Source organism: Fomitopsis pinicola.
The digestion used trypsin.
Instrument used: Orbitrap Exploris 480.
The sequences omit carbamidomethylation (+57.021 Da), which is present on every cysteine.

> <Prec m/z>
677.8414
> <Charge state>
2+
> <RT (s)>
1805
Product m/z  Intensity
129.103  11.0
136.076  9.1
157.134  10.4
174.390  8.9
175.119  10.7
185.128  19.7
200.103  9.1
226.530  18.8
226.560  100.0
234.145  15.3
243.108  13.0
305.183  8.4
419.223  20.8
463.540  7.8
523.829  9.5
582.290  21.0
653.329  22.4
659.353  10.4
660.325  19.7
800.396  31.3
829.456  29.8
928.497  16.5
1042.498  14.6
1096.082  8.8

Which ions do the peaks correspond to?
y2 +SK 234.145, y3 +A 305.183, y4 +N 419.223, y5 +Y 582.290, y6 +A 653.329, y7 +F 800.396, y9 +NQ 1042.498, b2 +LA 185.128, y1-H2O 129.103, a2 157.134, imm. Y 136.076

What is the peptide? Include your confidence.
LAQNQFAYNASK - 99%

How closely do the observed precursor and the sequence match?
Theory gives m/z 677.8411; the error is then +0.4 ppm.